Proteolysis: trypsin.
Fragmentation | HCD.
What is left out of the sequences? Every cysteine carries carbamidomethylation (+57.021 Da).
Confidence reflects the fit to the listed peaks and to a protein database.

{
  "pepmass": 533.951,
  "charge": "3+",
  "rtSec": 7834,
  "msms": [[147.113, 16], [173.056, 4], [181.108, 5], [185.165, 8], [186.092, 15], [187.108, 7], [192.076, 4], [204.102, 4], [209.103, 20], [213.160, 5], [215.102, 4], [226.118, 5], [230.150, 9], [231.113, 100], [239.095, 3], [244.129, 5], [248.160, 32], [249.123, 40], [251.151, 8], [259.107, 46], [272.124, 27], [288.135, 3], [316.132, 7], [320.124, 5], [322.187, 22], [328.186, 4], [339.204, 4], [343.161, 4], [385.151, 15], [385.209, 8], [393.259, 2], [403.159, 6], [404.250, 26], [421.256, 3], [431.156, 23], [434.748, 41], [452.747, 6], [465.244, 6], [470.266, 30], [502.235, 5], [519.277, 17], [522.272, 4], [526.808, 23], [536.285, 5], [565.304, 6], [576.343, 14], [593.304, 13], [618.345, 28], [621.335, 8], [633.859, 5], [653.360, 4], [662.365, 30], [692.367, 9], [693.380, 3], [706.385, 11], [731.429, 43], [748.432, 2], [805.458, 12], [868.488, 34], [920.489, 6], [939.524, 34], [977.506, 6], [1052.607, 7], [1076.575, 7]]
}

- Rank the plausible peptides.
  EFGDVIAHLVDGVTK
Estimated confidence: 99%
Next best: none in contention

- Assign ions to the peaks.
  y1 at 147.113; internal-GD at 173.056; internal-AH-CO at 181.108; internal-VI-CO at 185.165; internal-DV-CO at 187.108; internal-AH at 209.103; internal-VI at 213.160; internal-DV at 215.102; y2-H2O at 230.150; y2 at 248.160; a2 at 249.123; internal-HL at 251.151; b2-H2O at 259.107; internal-GDV at 272.124; b3-H2O at 316.132; internal-FGD at 320.124; internal-IAH at 322.187; internal-DVI at 328.186; internal-GDVI at 385.209; y4 at 404.250; internal-VIAH at 421.256; b4-H2O at 431.156; y8^2 at 434.748; internal-HLVD at 465.244; y9^2 at 470.266; y5 at 519.277; y10^2 at 526.808; y11^2 at 576.343; y6 at 618.345; y12^2 at 633.859; y13-H2O^2 at 653.360; y13^2 at 662.365; y7 at 731.429; y8 at 868.488; y9 at 939.524; y10 at 1052.607

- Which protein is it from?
  GTP pyrophosphokinase (B9G79_11015, A0A1Z3N9D2, Bdellovibrio bacteriovorus), residues 102 to 116 (other genes whose proteins hold it: 3).

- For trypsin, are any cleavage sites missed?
  There are none.

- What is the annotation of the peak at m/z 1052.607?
  The peak at m/z 1052.607 belongs to y10, i.e. the last 10 residues (IAHLVDGVTK), charge 1+.